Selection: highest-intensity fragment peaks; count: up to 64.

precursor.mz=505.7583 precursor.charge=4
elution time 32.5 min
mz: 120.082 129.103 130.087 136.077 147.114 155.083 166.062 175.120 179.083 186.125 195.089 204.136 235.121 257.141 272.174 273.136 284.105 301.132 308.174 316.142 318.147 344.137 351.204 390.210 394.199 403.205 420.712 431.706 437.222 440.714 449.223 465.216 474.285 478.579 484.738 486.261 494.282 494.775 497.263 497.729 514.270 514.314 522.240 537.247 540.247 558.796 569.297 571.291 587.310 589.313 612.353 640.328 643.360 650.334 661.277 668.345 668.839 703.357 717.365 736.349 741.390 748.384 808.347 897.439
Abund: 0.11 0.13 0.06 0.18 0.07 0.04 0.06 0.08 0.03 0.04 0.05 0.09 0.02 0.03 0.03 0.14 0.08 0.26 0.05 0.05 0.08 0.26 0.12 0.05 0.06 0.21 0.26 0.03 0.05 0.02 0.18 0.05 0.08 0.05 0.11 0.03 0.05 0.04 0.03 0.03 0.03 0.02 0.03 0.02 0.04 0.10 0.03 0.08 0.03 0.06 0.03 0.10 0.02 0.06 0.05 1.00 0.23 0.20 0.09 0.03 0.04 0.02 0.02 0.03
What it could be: {"KIDETPGYENVIRDSQR": "fairly high"}
Calculated monoisotopic mass: 2019.0021 Da
Precursor mass error: +1.0 ppm
Share of listed intensity explained: 18%
Backbone bonds with an ion: 7 of 16
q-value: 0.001
Taxon: Trichoplusia ni
Neutral mass: 2019.004 Da
Order not fixed by the main ion series: K1-E4, E9-D14, S15-Q16
Peak labels: immonium Y 136.077, y1 175.120, b4-NH3++ 235.121, y3 390.210, y12+++ 478.579, b4 486.261, y9++ 558.796, b5-H2O 569.297, b5 587.310, y10++ 640.328, y11++ 668.839, y12++ 717.365, b7 741.390

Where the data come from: This sample is of Trichoplusia ni origin. Sample details: strain: High Five cells; material: purified recombinant human UBR4/KCMF1/CALM1 complex with copurified insect proteins; extract: HisTrap affinity and size-exclusion purification. The digest was prepared with trypsin. Recorded with HCD fragmentation (instrument: Orbitrap Exploris 480).